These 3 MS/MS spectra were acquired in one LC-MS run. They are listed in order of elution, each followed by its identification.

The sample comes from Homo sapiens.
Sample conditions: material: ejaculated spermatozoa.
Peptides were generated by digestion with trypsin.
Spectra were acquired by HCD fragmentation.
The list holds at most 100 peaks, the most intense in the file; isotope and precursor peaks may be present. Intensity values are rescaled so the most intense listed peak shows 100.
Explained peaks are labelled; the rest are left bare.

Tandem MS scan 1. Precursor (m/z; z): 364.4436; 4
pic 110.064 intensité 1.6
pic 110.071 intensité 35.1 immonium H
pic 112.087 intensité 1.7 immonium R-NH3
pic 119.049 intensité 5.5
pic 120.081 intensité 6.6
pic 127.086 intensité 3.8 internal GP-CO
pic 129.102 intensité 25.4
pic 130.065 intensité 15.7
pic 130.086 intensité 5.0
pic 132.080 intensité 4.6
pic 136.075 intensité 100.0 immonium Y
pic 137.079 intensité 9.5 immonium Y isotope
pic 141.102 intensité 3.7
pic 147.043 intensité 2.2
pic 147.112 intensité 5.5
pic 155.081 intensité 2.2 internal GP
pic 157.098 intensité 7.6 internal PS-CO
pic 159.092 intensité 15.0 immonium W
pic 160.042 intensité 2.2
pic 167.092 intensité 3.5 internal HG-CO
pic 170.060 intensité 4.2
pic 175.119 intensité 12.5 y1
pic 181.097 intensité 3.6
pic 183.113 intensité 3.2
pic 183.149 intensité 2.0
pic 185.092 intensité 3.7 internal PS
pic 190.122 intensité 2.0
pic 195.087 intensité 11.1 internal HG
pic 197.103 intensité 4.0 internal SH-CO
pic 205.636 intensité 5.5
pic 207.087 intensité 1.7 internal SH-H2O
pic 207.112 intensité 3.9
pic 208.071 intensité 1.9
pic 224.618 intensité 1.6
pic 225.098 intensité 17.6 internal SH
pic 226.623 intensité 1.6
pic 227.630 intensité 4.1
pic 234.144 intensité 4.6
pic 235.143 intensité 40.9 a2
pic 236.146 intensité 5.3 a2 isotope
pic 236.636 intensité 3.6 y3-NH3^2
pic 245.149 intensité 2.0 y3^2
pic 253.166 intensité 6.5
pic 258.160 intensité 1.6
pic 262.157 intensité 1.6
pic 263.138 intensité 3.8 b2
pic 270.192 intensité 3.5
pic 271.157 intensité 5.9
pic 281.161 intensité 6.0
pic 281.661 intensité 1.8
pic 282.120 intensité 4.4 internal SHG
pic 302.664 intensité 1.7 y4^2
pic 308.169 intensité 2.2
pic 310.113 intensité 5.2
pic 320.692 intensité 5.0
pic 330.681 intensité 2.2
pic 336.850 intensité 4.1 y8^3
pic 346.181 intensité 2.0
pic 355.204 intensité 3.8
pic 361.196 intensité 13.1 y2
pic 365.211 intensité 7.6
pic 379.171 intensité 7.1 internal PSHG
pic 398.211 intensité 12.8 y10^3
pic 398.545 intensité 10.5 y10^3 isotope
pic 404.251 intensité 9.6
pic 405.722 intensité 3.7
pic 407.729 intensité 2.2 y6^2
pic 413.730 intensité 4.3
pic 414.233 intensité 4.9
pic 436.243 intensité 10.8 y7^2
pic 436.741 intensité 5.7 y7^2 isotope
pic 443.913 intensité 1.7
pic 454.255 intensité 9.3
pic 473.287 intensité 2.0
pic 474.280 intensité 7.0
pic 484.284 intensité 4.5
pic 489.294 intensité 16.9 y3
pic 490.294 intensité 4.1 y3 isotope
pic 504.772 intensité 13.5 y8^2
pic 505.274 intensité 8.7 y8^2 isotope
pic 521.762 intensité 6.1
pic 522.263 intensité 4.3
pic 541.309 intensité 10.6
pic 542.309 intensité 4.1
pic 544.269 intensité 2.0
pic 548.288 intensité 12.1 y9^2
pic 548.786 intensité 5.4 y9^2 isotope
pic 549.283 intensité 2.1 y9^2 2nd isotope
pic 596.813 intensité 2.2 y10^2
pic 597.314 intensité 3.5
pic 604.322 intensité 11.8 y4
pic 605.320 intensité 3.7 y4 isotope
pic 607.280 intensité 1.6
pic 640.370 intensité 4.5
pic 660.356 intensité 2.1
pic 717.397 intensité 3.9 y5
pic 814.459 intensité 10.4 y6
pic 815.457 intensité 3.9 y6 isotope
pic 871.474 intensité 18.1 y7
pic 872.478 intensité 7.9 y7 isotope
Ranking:
* YVPSHGPLDKWR [almost certain]
Error: -0.9 ppm; Bond coverage: 10 of 11

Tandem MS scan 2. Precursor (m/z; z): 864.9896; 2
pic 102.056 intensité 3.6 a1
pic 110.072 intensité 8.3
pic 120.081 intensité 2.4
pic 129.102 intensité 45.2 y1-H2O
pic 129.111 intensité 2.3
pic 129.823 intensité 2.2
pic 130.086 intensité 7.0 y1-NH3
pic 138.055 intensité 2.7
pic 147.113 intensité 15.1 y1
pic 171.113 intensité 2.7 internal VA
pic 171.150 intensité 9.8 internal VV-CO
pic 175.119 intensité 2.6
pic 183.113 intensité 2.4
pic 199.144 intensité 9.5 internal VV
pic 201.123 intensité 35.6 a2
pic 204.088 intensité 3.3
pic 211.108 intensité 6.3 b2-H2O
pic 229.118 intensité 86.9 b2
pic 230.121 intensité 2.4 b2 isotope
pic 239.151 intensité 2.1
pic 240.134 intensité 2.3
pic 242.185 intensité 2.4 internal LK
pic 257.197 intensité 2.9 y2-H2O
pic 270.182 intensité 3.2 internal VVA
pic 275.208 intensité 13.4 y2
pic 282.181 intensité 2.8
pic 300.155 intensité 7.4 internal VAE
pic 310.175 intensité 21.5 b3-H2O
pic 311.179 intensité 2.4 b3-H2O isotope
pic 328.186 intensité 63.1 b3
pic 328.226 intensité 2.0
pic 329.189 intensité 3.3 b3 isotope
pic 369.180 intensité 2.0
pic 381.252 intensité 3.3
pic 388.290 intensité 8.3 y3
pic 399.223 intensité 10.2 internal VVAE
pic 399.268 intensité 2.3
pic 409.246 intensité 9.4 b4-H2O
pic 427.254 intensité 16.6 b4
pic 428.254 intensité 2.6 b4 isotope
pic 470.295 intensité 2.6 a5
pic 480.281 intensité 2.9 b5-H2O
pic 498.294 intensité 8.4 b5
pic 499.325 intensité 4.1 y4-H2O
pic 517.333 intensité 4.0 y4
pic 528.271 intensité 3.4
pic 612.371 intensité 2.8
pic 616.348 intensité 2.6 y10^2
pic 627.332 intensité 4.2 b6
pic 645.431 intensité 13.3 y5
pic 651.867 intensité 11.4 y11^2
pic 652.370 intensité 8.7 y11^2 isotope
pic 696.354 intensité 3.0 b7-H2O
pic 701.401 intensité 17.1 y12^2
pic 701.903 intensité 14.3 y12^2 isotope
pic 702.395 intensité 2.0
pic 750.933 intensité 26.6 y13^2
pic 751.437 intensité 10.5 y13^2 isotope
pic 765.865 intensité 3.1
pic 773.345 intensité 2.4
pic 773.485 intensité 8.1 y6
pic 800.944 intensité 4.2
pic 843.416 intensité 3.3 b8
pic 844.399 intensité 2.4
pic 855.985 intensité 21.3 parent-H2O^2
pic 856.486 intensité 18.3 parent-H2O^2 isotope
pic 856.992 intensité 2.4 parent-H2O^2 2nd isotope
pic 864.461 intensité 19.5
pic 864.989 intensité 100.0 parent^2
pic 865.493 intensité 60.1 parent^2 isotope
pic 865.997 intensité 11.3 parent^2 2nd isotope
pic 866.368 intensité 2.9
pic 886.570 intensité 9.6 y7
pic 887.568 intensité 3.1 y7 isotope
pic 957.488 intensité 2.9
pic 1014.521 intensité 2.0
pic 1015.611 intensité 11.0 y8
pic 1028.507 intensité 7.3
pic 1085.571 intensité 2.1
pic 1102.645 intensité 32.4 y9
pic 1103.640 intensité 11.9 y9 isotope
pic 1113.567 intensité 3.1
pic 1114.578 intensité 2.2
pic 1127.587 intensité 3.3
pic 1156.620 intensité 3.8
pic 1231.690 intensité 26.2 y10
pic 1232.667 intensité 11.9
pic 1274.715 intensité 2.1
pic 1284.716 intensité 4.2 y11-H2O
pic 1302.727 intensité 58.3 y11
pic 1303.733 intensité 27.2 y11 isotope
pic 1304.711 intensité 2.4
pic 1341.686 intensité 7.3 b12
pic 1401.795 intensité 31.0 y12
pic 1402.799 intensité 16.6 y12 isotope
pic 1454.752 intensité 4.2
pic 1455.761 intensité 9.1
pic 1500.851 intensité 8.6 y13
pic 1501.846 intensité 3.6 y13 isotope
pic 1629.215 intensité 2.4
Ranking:
* EVVVAESELQKELKK [almost certain]
Error: -1.3 ppm; Bond coverage: 13 of 14

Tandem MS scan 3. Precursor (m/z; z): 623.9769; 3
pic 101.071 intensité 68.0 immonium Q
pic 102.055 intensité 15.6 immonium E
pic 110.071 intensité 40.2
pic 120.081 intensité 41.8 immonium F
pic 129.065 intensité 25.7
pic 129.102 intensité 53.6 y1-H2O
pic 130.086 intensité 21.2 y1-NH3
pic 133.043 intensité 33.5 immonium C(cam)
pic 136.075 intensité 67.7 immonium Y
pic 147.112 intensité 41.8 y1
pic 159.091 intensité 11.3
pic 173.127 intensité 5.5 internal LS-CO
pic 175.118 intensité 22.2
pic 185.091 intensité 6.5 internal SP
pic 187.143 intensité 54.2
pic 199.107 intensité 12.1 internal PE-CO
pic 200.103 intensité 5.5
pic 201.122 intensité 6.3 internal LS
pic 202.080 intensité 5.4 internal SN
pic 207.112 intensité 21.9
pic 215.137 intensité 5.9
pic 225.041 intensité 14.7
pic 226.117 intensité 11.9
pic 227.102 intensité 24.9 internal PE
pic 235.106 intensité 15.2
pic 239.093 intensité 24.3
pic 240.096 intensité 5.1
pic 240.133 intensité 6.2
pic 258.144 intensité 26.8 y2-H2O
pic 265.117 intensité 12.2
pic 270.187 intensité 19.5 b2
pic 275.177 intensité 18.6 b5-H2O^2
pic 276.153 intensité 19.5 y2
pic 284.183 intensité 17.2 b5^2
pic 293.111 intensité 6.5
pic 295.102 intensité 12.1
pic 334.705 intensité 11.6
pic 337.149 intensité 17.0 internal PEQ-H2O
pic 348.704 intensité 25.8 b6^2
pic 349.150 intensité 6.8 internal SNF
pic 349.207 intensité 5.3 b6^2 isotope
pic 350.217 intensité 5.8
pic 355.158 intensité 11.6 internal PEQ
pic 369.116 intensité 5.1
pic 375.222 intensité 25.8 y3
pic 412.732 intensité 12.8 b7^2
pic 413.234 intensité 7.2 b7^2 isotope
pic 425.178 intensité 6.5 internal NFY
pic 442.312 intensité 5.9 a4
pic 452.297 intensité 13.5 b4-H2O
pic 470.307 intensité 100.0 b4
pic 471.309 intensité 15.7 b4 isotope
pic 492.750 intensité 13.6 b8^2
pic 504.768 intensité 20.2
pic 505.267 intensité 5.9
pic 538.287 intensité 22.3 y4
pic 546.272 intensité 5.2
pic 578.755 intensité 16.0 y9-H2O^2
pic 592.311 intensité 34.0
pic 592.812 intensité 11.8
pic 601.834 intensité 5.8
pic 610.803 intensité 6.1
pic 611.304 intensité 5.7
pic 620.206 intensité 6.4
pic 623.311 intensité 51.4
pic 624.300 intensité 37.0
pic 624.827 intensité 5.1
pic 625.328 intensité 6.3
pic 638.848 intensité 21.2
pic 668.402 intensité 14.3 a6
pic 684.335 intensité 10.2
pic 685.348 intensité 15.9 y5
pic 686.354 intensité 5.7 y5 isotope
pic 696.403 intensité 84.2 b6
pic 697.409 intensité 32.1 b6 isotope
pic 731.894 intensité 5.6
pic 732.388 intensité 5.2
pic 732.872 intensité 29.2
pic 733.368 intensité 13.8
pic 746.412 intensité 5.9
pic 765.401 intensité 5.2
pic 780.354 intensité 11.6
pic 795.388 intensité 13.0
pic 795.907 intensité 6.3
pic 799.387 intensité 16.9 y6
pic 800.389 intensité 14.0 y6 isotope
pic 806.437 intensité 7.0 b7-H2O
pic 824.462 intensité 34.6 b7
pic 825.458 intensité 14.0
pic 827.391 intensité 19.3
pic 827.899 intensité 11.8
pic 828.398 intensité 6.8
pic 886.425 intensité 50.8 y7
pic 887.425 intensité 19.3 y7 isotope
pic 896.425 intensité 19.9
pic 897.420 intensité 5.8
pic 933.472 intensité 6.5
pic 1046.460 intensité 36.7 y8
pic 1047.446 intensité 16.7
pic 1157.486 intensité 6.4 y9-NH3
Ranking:
* LRLSPEQC[Carbamidomethyl]SNFYVEK [almost certain]
Error: -0.1 ppm; Bond coverage: 12 of 14